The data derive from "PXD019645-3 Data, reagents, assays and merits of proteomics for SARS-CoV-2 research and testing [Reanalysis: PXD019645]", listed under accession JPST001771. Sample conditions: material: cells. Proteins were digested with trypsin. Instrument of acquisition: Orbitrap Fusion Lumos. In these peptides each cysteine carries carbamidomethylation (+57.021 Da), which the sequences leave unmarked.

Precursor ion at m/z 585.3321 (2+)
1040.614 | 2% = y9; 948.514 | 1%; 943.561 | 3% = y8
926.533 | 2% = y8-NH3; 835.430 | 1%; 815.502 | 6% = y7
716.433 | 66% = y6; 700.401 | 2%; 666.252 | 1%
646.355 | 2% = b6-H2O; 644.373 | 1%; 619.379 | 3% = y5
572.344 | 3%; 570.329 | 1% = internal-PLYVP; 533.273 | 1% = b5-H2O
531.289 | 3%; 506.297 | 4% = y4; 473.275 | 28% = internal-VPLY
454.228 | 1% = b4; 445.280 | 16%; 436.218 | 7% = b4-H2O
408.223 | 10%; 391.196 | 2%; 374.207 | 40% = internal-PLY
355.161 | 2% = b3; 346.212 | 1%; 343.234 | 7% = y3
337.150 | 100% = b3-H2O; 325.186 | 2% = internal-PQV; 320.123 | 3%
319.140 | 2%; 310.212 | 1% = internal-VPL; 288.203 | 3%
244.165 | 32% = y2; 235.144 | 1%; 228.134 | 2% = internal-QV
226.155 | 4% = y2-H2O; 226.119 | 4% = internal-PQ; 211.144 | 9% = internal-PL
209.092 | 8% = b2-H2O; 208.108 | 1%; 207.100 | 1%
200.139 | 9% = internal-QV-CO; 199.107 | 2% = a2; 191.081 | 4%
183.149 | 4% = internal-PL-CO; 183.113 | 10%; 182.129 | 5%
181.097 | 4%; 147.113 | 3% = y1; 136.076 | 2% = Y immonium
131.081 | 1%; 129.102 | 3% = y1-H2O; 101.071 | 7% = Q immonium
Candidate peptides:
#1 EPQVPLYVPK (secure, 99%)
Mods: none; Molecular formula: C56H88N12O15; Bond coverage: 9 of 9; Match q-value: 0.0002; Precursor neutral mass: 1168.650 Da